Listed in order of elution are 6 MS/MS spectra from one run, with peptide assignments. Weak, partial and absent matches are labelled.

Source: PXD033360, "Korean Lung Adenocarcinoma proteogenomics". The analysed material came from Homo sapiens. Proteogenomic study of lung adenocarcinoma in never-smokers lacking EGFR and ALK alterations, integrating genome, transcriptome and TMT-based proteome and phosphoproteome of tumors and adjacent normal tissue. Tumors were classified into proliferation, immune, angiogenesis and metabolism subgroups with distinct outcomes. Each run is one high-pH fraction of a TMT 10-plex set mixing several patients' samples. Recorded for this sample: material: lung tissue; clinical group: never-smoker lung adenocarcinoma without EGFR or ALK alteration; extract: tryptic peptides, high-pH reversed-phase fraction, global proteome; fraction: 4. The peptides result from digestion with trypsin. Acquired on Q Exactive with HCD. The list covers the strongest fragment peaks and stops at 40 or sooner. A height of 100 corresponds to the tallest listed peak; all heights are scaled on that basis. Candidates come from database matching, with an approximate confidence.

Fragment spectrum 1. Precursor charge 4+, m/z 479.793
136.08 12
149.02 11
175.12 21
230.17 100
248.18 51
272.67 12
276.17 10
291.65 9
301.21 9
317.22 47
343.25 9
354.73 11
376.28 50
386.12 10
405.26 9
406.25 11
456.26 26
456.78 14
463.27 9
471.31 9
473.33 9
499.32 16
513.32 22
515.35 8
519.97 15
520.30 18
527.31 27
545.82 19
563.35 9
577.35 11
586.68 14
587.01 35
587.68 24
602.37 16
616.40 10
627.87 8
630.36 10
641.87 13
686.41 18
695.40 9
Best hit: [TMT6plex]-ASRPALSLQETRK[TMT6plex] as its M+1 isotope
Confidence: secure
Chemical formula: C77[13C]8H149N23[15N]2O24
Protein match: Mitogen-activated protein kinase kinase kinase 2 (MAP3K2, Q9Y2U5)
Annotation:
136.08 12 ?
149.02 11 ?
175.12 21 ?
230.17 100 whole tag
248.18 51 ?
272.67 12 b3^2
276.17 10 ?
291.65 9 ?
301.21 9 b1
317.22 47 y3^2
343.25 9 ?
354.73 11 ?
376.28 50 y1
386.12 10 ?
405.26 9 ?
406.25 11 ?
456.26 26 ?
456.78 14 b7^2
463.27 9 ?
471.31 9 ?
473.33 9 ?
499.32 16 ?
513.32 22 b8^2
515.35 8 y2-NH3
519.97 15 ?
520.30 18 ?
527.31 27 b3-NH3
545.82 19 y7^2
563.35 9 ?
577.35 11 b9^2
586.68 14 ?
587.01 35 ?
587.68 24 ?
602.37 16 y8^2
616.40 10 y3-NH3
627.87 8 ?
630.36 10 ?
641.87 13 b10^2
686.41 18 y10^2
695.40 9 b5-NH3

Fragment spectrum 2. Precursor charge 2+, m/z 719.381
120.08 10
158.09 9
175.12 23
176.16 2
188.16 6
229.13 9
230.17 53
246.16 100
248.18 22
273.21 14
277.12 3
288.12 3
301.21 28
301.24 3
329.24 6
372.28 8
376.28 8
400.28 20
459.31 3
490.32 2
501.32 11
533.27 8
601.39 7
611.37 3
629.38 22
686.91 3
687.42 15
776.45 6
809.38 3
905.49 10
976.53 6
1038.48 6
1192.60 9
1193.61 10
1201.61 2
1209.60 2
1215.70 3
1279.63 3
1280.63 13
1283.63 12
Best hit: [TMT6plex]-AVTQFEATDAR
Confidence: secure
Chemical formula: C59[13C]4H101N16[15N]O21
Annotation:
120.08 10 immonium F
158.09 9 y1-NH3
175.12 23 y1
176.16 2 ?
188.16 6 ?
229.13 9 y2-NH3
230.17 53 whole tag
246.16 100 y2
248.18 22 ?
273.21 14 a1
277.12 3 FE internal
288.12 3 ATD internal
301.21 28 b1
301.24 3 ?
329.24 6 ?
372.28 8 a2
376.28 8 ?
400.28 20 b2
459.31 3 ?
490.32 2 ?
501.32 11 b3
533.27 8 y5
601.39 7 a4
611.37 3 b4-H2O
629.38 22 b4
686.91 3 ?
687.42 15 ?
776.45 6 b5
809.38 3 y7
905.49 10 b6
976.53 6 b7
1038.48 6 y9
1192.60 9 b9
1193.61 10 b9 13C
1201.61 2 ?
1209.60 2 ?
1215.70 3 ?
1279.63 3 ?
1280.63 13 ?
1283.63 12 ?

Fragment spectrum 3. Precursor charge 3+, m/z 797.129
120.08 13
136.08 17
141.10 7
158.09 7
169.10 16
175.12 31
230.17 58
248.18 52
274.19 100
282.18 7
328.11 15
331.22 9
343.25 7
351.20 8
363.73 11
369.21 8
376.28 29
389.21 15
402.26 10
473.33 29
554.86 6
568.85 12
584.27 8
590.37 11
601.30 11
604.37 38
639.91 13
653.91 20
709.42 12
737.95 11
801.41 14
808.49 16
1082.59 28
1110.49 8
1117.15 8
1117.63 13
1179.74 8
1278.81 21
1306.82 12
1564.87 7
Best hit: [TMT6plex]-TAPARVPTLAVPAISLPDDVR as its M+1 isotope
Confidence: secure
Chemical formula: C104[13C]4H183N28[15N]O31
Protein match: DNA (cytosine-5)-methyltransferase 1 (DNMT1, P26358)
Annotation:
120.08 13 ?
136.08 17 ?
141.10 7 AP-CO internal
158.09 7 y1-NH3
169.10 16 AP internal
175.12 31 y1
230.17 58 whole tag
248.18 52 ?
274.19 100 y2
282.18 7 PAI internal
328.11 15 PDD internal
331.22 9 b1
343.25 7 ?
351.20 8 ?
363.73 11 b5^2
369.21 8 PAIS internal
376.28 29 ?
389.21 15 y3
402.26 10 b2
473.33 29 ?
554.86 6 ?
568.85 12 b9^2
584.27 8 y5-NH3
590.37 11 ?
601.30 11 y5
604.37 38 b10^2
639.91 13 ?
653.91 20 b11^2
709.42 12 b5-NH3
737.95 11 b13^2
801.41 14 y7
808.49 16 b6-NH3
1082.59 28 y10
1110.49 8 ?
1117.15 8 ?
1117.63 13 ?
1179.74 8 ?
1278.81 21 a11
1306.82 12 b11
1564.87 7 ?

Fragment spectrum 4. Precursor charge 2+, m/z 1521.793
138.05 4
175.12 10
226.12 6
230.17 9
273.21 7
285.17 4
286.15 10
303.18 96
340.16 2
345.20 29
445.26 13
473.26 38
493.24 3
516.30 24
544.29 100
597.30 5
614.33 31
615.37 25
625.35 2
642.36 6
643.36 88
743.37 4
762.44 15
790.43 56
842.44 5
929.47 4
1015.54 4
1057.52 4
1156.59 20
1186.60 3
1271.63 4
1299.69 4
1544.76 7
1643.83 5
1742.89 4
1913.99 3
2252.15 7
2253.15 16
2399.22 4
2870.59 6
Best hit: [TMT6plex]-DQAVFPQNGLVVSSVDVQSVEPVDQR as its M+1 isotope
Confidence: secure
Chemical formula: C129[13C]4H214N35[15N]O45
Protein match: Major vault protein (MVP, Q14764)
Annotation:
138.05 4 ?
175.12 10 y1
226.12 6 PQ internal
230.17 9 whole tag
273.21 7 ?
285.17 4 y2-H2O
286.15 10 y2-NH3
303.18 96 y2
340.16 2 PQN internal
345.20 29 b1
445.26 13 a2
473.26 38 b2
493.24 3 ?
516.30 24 a3
544.29 100 b3
597.30 5 y5-NH3
614.33 31 y5
615.37 25 a4
625.35 2 b4-H2O
642.36 6 ?
643.36 88 b4
743.37 4 y6
762.44 15 a5
790.43 56 b5
842.44 5 y7
929.47 4 y8
1015.54 4 b7
1057.52 4 y9
1156.59 20 y10
1186.60 3 b9
1271.63 4 y11
1299.69 4 b10
1544.76 7 y14
1643.83 5 y15
1742.89 4 y16
1913.99 3 ?
2252.15 7 y21
2253.15 16 y21 13C
2399.22 4 y22
2870.59 6 ?

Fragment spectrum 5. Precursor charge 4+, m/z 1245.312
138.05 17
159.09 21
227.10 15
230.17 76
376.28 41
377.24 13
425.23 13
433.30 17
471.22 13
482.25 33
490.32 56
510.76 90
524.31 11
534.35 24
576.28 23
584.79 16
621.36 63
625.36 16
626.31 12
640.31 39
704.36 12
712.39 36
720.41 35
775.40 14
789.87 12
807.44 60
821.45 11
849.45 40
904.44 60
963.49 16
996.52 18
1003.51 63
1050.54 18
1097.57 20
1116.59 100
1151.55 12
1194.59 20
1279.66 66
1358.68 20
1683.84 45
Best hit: [TMT6plex]-FFTSHNGMQFSTWDNDNDK[TMT6plex]FEGNC[Carbamidomethyl]AEQDGSGWWMNK[TMT6plex] as its M+3 isotope
Confidence: favoured
Annotation:
138.05 17 ?
159.09 21 immonium W
227.10 15 ?
230.17 76 whole tag
376.28 41 y1
377.24 13 b1
425.23 13 b5^2
433.30 17 ?
471.22 13 ?
482.25 33 b6^2
490.32 56 y2
510.76 90 b7^2
524.31 11 b2
534.35 24 ?
576.28 23 b8^2
584.79 16 ?
621.36 63 y3
625.36 16 b3
626.31 12 ?
640.31 39 b9^2
704.36 12 ?
712.39 36 b4
720.41 35 ?
775.40 14 ?
789.87 12 ?
807.44 60 y4
821.45 11 a5
849.45 40 b5
904.44 60 ?
963.49 16 b6
996.52 18 ?
1003.51 63 ?
1050.54 18 y6
1097.57 20 ?
1116.59 100 ?
1151.55 12 b8
1194.59 20 y8
1279.66 66 ?
1358.68 20 ?
1683.84 45 ?

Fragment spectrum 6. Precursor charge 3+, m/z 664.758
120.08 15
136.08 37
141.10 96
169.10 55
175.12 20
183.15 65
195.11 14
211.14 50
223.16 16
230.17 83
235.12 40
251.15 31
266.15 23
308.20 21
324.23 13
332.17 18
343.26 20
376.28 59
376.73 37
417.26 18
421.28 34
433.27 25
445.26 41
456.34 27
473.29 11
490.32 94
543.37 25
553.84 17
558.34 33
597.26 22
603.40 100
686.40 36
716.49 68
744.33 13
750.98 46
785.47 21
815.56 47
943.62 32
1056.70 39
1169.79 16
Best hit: APPILPPHLLQVILNK[TMT6plex]
Confidence: secure
Chemical formula: C93[13C]4H163N22[15N]O21
Protein match: 5'-AMP-activated protein kinase subunit beta-1 (PRKAB1, Q9Y478)
Annotation:
120.08 15 ?
136.08 37 ?
141.10 96 a2
169.10 55 b2
175.12 20 ?
183.15 65 PI-CO internal
195.11 14 PP internal
211.14 50 PI internal
223.16 16 HL-CO internal
230.17 83 whole tag
235.12 40 PH internal
251.15 31 HL internal
266.15 23 b3
308.20 21 PPI internal
324.23 13 PIL internal
332.17 18 PPH internal
343.26 20 ?
376.28 59 y1
376.73 37 ?
417.26 18 ?
421.28 34 PPIL internal
433.27 25 ?
445.26 41 LPPH internal
456.34 27 ?
473.29 11 y2-NH3
490.32 94 y2
543.37 25 ?
553.84 17 ?
558.34 33 PPHLL internal
597.26 22 ?
603.40 100 y3
686.40 36 PPHLLQ internal
716.49 68 y4
744.33 13 ?
750.98 46 y11^2
785.47 21 ?
815.56 47 y5
943.62 32 y6
1056.70 39 y7
1169.79 16 y8